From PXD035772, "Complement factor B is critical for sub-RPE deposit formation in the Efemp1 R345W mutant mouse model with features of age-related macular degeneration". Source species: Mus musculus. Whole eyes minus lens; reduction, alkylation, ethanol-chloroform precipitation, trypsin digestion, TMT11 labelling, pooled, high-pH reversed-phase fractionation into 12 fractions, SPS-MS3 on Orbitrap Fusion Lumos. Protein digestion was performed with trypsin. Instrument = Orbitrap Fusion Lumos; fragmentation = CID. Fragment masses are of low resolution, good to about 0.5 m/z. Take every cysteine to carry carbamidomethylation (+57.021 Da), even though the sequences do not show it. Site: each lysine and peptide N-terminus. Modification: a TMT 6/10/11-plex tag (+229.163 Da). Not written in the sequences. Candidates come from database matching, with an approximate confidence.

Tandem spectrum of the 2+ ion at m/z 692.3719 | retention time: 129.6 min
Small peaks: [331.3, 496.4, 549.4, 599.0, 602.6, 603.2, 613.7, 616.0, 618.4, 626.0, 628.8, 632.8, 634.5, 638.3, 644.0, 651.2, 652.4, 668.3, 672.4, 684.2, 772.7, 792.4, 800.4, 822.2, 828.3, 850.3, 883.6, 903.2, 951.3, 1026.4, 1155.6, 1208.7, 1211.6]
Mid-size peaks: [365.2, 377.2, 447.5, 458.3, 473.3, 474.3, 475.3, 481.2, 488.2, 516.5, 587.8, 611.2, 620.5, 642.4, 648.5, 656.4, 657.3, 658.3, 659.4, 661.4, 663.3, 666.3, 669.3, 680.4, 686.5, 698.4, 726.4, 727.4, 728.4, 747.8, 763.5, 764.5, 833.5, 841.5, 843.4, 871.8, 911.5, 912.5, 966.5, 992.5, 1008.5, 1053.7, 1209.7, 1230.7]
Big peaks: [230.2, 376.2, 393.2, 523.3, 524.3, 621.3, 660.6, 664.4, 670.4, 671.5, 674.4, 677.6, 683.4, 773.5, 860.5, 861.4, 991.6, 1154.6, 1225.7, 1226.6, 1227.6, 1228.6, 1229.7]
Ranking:
1. YMSSYFK (confidence 0.98)
Formula: C60[13C]8H100N10[15N]2O16S
Explained intensity: 27%
Bonds covered: 6 of 6
Organism: Mus musculus
Assigned peaks: 365.2 = a1 | 376.2 = y1 | 377.2 = y1 isotope | 393.2 = b1 | 496.4 = a2 or y6(2+) | 523.3 = y2 | 524.3 = b2 | 611.2 = b3 | 680.4 = b4-H2O | 683.4 = precursor-H2O(2+) | 686.5 = y3 | 698.4 = b4 | 773.5 = y4 | 843.4 = b5-H2O or y5-NH3 | 860.5 = y5 | 991.6 = y6 | 992.5 = y6 isotope | 1008.5 = b6